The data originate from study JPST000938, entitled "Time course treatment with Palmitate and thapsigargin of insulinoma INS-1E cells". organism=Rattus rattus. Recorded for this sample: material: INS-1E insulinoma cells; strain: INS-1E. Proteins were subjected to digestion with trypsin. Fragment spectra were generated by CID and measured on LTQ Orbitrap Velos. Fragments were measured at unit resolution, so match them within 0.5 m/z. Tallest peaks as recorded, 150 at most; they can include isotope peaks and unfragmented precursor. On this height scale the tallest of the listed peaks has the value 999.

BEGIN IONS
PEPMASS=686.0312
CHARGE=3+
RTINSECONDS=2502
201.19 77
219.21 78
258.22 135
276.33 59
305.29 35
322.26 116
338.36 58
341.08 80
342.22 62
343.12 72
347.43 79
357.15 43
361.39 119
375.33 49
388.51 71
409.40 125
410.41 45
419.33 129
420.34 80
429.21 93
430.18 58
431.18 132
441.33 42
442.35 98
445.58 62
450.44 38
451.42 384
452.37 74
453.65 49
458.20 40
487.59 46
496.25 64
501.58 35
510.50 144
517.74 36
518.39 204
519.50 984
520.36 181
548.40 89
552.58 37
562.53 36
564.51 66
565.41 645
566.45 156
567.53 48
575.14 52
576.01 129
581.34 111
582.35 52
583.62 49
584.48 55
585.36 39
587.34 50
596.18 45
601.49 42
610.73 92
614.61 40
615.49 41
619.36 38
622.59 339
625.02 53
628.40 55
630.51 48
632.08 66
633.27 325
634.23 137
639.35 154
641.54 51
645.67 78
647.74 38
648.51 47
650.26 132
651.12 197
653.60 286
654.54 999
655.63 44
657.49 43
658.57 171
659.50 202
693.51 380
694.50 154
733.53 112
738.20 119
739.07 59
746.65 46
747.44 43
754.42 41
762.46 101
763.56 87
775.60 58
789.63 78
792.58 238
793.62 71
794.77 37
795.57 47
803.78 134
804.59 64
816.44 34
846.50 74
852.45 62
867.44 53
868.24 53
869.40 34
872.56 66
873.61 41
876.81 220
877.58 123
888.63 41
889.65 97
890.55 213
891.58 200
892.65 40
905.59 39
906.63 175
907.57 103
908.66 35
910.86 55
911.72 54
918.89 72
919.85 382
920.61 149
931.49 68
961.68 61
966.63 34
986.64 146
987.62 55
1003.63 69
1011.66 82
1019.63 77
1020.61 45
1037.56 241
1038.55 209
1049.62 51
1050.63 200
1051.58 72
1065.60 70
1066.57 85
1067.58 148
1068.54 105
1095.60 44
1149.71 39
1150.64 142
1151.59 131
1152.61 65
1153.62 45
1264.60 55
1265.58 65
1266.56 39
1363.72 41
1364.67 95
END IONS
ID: [iTRAQ8plex]-EVDEQ[Deamidated]MLNVQNK[iTRAQ8plex]
Reliability: 75%
Also possible: [iTRAQ8plex]-EVDEQMLN[Deamidated]VQNK[iTRAQ8plex] (15%)
Precursor neutral mass: 2055.072 Da
Assigned peaks for the leading candidate: 451.42 is y1; 452.37 is y1 M+1; 510.50 is y6^2+ or b6-18^2+; 519.50 is b6^2+; 548.40 is y2-17; 565.41 is y2; 566.45 is y2 M+1; 576.01 is b7^2+ or y7^2+; 633.27 is b8^2+; 648.51 is b3; 693.51 is y3; 694.50 is y3 M+1; 762.46 is y10^2+; 792.58 is y4; 793.62 is y4 M+1; 803.78 is b11^2+ or y11-17^2+; 906.63 is y5; 907.57 is y5 M+1; 1037.56 is b6; 1150.64 is b7; 1264.60 is b8; 1363.72 is b9